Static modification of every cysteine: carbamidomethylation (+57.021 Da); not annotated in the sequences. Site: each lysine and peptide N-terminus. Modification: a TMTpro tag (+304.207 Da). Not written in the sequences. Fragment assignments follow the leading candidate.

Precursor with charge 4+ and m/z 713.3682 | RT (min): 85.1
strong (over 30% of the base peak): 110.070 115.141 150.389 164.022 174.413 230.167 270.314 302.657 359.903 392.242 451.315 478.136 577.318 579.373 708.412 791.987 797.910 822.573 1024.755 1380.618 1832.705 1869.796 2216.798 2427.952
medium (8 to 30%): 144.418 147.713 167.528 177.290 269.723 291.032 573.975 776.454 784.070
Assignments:
y1	451.315
y2	579.373
y3	708.412
b1	392.242
b3	577.318
b10-H3PO4++	797.910
imm(H)	110.070
Possible identities:
1. SGQS[Phospho]ADSKQDLLSHEQK, 50%
2. SGQSADS[Phospho]KQDLLSHEQK, 35%
Too few site-determining ions to place the modification firmly.
Species: Homo sapiens

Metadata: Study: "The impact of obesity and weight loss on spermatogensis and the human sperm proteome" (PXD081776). Sampled organism(s): Homo sapiens. Obese participants were followed before and 3 and 6 months after bariatric surgery, and compared with normal-weight controls. Sperm and seminal fluid proteomes and phosphoproteomes were measured with TMT labelling. Cleaved with trypsin. Recorded with HCD fragmentation (instrument: Q Exactive).